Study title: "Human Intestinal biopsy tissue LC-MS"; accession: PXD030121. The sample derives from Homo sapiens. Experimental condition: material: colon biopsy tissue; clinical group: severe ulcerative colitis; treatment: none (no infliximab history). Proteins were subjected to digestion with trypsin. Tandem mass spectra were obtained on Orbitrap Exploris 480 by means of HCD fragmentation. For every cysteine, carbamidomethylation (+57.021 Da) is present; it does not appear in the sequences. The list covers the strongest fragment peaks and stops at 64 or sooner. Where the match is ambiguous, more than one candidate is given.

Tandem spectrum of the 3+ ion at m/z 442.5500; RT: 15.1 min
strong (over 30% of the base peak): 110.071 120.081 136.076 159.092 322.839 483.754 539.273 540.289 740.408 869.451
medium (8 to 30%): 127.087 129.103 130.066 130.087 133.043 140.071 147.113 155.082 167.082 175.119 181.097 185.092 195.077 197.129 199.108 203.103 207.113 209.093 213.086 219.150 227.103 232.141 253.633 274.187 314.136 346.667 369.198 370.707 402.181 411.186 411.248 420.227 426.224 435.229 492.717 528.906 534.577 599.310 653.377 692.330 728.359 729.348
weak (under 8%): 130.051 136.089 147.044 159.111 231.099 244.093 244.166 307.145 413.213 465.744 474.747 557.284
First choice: ETEPESLEHVR
Probability correct: 99%
Mods: none
Calculated monoisotopic mass: 1324.6259 Da
Mass error: +1.7 ppm
Matched intensity: 44%
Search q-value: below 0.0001
Protein: Apolipoprotein B receptor (APOBR, Q0VD83)
Location: 934-944
Protein's organism: Homo sapiens
Measured neutral mass: 1324.628 Da
Order taken from the database: E1-T2
Matched peaks: immonium H = 110.071 | y1 = 175.119 | a2 = 203.103 | b2-18 = 213.086 | b2 = 231.099 | y2 = 274.187 | int. PES = 314.136 | y8^3+ = 322.839 | y6^2+ = 370.707 | y3 = 411.248 | y7-18^2+ = 426.224 | y7^2+ = 435.229 | y8-18^2+ = 474.747 | y8^2+ = 483.754 | y9-18^2+ = 539.273 | y4 = 540.289 | y5 = 653.377 | y6 = 740.408 | y7 = 869.451